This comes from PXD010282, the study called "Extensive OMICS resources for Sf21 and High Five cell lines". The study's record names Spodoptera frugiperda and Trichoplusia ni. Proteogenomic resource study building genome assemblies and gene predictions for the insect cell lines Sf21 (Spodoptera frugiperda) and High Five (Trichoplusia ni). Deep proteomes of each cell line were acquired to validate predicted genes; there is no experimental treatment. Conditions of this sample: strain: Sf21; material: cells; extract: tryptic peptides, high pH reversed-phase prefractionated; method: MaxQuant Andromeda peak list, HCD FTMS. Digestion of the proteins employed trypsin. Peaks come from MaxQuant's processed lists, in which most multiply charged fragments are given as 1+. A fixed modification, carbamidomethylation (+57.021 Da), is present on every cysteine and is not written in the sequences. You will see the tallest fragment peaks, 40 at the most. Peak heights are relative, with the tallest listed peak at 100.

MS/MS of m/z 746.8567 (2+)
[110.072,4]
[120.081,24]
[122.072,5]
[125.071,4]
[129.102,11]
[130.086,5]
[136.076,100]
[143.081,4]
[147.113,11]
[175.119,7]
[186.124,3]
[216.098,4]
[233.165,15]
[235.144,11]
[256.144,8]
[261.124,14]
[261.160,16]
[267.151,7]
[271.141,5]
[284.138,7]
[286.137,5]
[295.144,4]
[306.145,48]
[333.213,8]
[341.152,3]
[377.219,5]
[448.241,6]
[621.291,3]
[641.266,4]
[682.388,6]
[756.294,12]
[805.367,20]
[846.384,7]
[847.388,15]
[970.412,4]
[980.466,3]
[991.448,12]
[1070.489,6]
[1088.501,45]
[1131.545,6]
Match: AAYVPWGGNEN[+0.9840]SVK
Probability correct: 95%
Also possible: none in contention
Modifications: deamidation on N11 | Molecular formula: C67H97N17O22 | Calculated mass: 1491.6994 Da | Mass error: -0.4 ppm | Backbone bonds with an ion: 8 of 13 | Species: Spodoptera frugiperda | Neutral mass: 1491.699 Da | Stretches of unproven order: G7-E10, S12-V13
Assigned peaks:
[110.072,4] n/a
[120.081,24] n/a
[122.072,5] n/a
[125.071,4] b2-H2O+
[129.102,11] y1-H2O+
[130.086,5] y1-NH3+
[136.076,100] immonium Y
[143.081,4] b2+
[147.113,11] y1+
[175.119,7] n/a
[186.124,3] n/a
[216.098,4] n/a
[233.165,15] n/a
[235.144,11] n/a
[256.144,8] PW-CO internal
[261.124,14] n/a
[261.160,16] n/a
[267.151,7] n/a
[271.141,5] n/a
[284.138,7] PW internal
[286.137,5] n/a
[295.144,4] n/a
[306.145,48] b3+
[333.213,8] y3+
[341.152,3] n/a
[377.219,5] n/a
[448.241,6] y4+
[621.291,3] n/a
[641.266,4] PWGGNE internal
[682.388,6] n/a
[756.294,12] n/a
[805.367,20] y8+
[846.384,7] n/a
[847.388,15] n/a
[970.412,4] n/a
[980.466,3] n/a
[991.448,12] y9+
[1070.489,6] y10-H2O+
[1088.501,45] y10+
[1131.545,6] n/a